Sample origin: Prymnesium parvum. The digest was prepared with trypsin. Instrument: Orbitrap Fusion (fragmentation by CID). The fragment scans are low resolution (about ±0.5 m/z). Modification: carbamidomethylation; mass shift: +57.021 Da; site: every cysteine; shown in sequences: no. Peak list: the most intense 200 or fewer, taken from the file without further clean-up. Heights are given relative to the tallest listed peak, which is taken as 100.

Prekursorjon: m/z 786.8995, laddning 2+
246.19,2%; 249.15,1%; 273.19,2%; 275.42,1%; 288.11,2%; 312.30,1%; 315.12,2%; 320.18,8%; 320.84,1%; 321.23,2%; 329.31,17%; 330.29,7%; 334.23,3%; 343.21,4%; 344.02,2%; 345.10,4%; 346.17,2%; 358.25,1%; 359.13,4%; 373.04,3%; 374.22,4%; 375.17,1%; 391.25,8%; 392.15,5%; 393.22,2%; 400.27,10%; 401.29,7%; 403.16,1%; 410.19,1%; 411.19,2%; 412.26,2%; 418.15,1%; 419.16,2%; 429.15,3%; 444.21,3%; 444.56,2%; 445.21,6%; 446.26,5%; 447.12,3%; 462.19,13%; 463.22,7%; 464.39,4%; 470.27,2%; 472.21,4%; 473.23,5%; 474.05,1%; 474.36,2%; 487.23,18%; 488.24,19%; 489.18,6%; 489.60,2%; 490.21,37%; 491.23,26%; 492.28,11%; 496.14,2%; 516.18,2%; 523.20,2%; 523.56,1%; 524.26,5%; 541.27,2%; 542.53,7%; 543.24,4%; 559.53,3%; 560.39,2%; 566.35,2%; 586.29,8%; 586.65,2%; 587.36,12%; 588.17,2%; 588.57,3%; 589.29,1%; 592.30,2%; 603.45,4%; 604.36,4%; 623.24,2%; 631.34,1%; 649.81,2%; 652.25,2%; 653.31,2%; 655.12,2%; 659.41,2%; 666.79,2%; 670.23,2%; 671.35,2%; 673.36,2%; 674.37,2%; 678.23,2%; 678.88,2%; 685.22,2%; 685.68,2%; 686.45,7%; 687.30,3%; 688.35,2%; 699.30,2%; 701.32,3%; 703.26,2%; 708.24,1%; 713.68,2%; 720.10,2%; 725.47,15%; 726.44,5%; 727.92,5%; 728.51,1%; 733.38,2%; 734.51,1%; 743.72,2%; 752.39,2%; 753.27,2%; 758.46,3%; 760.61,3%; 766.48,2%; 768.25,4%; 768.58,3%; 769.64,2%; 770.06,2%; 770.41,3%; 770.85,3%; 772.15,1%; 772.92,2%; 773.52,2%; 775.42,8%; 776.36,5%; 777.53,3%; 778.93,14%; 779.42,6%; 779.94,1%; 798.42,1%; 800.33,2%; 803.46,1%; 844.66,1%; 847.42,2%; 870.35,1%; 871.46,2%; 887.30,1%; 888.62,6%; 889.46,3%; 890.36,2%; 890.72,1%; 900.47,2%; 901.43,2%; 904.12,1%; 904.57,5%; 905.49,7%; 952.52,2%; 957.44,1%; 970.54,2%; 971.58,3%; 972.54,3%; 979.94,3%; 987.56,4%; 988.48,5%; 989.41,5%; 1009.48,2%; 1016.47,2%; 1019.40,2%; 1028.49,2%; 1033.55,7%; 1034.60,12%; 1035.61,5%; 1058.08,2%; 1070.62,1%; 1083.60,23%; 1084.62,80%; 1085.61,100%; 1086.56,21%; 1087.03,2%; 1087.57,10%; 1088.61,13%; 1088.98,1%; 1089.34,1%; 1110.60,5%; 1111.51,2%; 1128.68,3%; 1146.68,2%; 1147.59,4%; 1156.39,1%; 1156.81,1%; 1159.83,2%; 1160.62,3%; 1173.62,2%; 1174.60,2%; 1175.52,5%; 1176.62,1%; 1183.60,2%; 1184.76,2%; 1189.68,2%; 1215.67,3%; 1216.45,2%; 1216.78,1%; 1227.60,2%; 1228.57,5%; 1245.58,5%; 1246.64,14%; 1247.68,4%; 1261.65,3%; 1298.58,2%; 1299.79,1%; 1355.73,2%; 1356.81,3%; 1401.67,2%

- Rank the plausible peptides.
  AFGDVPSDVVVSAPGR
Estimated probability: 0.99

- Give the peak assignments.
  m/z 329.31: y3
m/z 391.25: b4
m/z 400.27: y4
m/z 462.19: a5
m/z 470.27: y5-NH3
m/z 472.21: b5-H2O
m/z 487.23: y5
m/z 490.21: b5
m/z 586.29: y6
m/z 587.36: b6
m/z 588.17: b6 13C
m/z 987.56: b10
m/z 1083.60: y11